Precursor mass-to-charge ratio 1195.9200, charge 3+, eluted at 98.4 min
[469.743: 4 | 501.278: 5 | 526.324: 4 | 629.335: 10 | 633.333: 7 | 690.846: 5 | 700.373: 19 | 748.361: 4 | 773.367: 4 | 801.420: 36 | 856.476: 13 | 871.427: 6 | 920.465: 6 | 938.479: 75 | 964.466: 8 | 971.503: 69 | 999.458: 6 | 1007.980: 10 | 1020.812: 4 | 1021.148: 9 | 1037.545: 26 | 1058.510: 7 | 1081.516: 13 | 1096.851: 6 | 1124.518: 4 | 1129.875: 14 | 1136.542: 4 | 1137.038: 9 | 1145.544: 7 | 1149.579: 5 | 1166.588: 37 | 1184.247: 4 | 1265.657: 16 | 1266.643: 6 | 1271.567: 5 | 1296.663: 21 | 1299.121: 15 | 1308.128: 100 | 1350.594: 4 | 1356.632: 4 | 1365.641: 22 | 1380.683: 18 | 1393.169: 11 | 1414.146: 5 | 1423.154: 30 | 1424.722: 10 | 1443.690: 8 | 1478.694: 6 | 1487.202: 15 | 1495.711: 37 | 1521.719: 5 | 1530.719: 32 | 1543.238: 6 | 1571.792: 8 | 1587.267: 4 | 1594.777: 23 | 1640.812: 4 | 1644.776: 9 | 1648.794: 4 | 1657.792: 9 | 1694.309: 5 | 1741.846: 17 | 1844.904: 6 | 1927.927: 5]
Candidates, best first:
1. VVVDISKDDPEVQFSWFVDDVEVHTAQTQPR, 0.99
Molecular formula: C160H241N41O53
Monoisotopic mass: 3584.7423 Da
Error: -1.2 ppm
Intensity explained: 94%
Bonds covered: 25 of 30
Observed mass: 3584.738 Da
Order taken from the database: P10-V12, T28-Q29, P30-R31
Fragment matches:
[469.743: 4 (y8 2+) | 501.278: 5 (y4) | 526.324: 4 (b5) | 629.335: 10 (y5) | 633.333: 7 (y11 2+) | 690.846: 5 (y12 2+) | 700.373: 19 (y6) | 748.361: 4 (y13 2+) | 773.367: 4 (n/a) | 801.420: 36 (y7) | 856.476: 13 (b8) | 871.427: 6 (y15 2+) | 920.465: 6 (y8-H2O) | 938.479: 75 (y8) | 964.466: 8 (y16 2+) | 971.503: 69 (b9) | 999.458: 6 (n/a) | 1007.980: 10 (y17 2+) | 1020.812: 4 (n/a) | 1021.148: 9 (n/a) | 1037.545: 26 (y9) | 1058.510: 7 (n/a) | 1081.516: 13 (y18 2+) | 1096.851: 6 (y28 3+) | 1124.518: 4 (n/a) | 1129.875: 14 (y29 3+) | 1136.542: 4 (y19-H2O 2+) | 1137.038: 9 (y19-NH3 2+) | 1145.544: 7 (y19 2+) | 1149.579: 5 (n/a) | 1166.588: 37 (y10) | 1184.247: 4 (n/a) | 1265.657: 16 (y11) | 1266.643: 6 (n/a) | 1271.567: 5 (n/a) | 1296.663: 21 (b12) | 1299.121: 15 (y22-H2O 2+) | 1308.128: 100 (y22 2+) | 1350.594: 4 (n/a) | 1356.632: 4 (y23-H2O 2+) | 1365.641: 22 (y23 2+) | 1380.683: 18 (y12) | 1393.169: 11 (b24 2+) | 1414.146: 5 (y24-H2O 2+) | 1423.154: 30 (y24 2+) | 1424.722: 10 (b13) | 1443.690: 8 (b25 2+) | 1478.694: 6 (y13-NH3) | 1487.202: 15 (y25 2+) | 1495.711: 37 (y13) | 1521.719: 5 (y26-H2O 2+) | 1530.719: 32 (y26 2+) | 1543.238: 6 (b27 2+) | 1571.792: 8 (b14) | 1587.267: 4 (y27 2+) | 1594.777: 23 (y14) | 1640.812: 4 (b15-H2O) | 1644.776: 9 (y28 2+) | 1648.794: 4 (b29-H2O 2+) | 1657.792: 9 (b29 2+) | 1694.309: 5 (y29 2+) | 1741.846: 17 (y15) | 1844.904: 6 (b16) | 1927.927: 5 (y16)]

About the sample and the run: The sample under study is from Mus musculus. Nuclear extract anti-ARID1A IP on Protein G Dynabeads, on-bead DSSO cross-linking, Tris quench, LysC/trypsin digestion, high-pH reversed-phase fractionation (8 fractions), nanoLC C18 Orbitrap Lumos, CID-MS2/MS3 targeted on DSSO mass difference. Conditions of this sample: strain: mouse embryonic stem cells; material: nuclear extract; treatment: DSSO cross-linking; extract: anti-ARID1A immunoprecipitation, high-pH reversed-phase fractionated. Digest: trypsin. Measured on Orbitrap Fusion Lumos (CID).